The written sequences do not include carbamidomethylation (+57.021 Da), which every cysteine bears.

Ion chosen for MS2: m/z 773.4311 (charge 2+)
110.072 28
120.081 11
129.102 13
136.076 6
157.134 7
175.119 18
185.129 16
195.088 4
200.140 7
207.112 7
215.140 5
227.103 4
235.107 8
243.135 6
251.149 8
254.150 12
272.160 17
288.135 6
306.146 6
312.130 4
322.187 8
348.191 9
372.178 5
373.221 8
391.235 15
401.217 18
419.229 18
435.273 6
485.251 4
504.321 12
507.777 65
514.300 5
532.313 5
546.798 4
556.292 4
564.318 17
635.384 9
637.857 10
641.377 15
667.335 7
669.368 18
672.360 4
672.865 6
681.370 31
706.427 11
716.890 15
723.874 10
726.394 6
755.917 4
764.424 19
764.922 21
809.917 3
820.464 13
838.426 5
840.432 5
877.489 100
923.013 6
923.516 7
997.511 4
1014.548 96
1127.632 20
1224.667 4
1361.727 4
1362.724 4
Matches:
1. LASFLHGNASLLFR - 0.99
Modified residues: none | Calculated mass: 1544.8463 Da | Precursor mass error: +0.8 ppm | Bond coverage: 12 of 13 | Source protein: Breast cancer anti-estrogen resistance protein 1 (BCAR1, P56945) | Location: 593-606 | Observed mass: 1544.848 Da | Order not fixed by the main ion series: S10-L11
Assignments: 110.07 [immonium H]; 120.08 [immonium F]; 157.13 [a2]; 175.12 [y1]; 185.13 [b2]; 195.09 [int(HG)]; 207.11 [int(SF-CO)]; 235.11 [int(SF)]; 251.15 [int(LH)]; 254.15 [b3-H2O]; 272.16 [b3]; 288.14 [int(ASF-H2O)]; 306.15 [int(ASF)]; 322.19 [y2]; 348.19 [int(SFL)]; 391.24 [a4]; 401.22 [b4-H2O]; 419.23 [b4]; 435.27 [y3]; 485.25 [int(SFLH)]; 504.32 [a5]; 507.78 [y9²⁺]; 514.30 [b5-H2O]; 532.31 [b5]; 556.29 [b11²⁺]; 564.32 [y10²⁺]; 635.38 [y5]; 637.86 [y11²⁺]; 641.38 [a6]; 669.37 [b6]; 672.36 [y12-H2O²⁺]; 672.87 [y12-H2O²⁺ M+1]; 681.37 [y12²⁺]; 706.43 [y6]; 716.89 [y13²⁺]; 726.39 [b7]; 764.42 [p-H2O²⁺]; 764.92 [p-NH3²⁺]; 820.46 [y7]; 840.43 [b8]; 877.49 [y8]; 997.51 [y9-NH3]; 1014.55 [y9]; 1127.63 [y10]; 1224.67 [b12]; 1361.73 [y12]; 1362.72 [y12 M+1]

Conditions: Source species: Homo sapiens. Conditions of this sample: strain: HUVEC; material: endothelial cell lysate immunoprecipitate; genotype: p130Cas 15F mutant overexpression; treatment: VEGF; time: 60 min; extract: p130Cas IP; method: nanoLC-MS/MS Q Exactive, label-free DDA. Ion dissociation was performed by HCD.